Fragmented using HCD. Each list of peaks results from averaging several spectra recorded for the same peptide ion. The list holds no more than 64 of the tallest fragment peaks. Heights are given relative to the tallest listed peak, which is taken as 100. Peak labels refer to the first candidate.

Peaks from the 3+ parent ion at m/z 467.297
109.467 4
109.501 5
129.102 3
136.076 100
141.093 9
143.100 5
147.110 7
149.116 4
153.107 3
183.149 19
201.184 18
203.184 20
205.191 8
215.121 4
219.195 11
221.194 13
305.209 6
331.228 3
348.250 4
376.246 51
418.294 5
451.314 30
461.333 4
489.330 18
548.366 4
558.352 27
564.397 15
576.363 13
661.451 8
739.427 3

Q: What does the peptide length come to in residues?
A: It has 7 residues.

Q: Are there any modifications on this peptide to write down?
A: Yes, the peptide carries an iTRAQ 8-plex tag on the N-terminus and an iTRAQ 8-plex tag on K7.

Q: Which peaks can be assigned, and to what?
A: y1 = 451.31, y2 = 564.40, y3 = 661.45, y3²⁺ = 331.23, b1 = 376.25, b2 = 489.33, b3 = 576.36, b4 = 739.43, b3-H2O = 558.35, a1 = 348.25, a2 = 461.33, a3 = 548.37, imm. Y = 136.08, cleaved tag = 305.21

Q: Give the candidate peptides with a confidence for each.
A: (itraq8)-ALSYPLK(itraq8), probability 0.99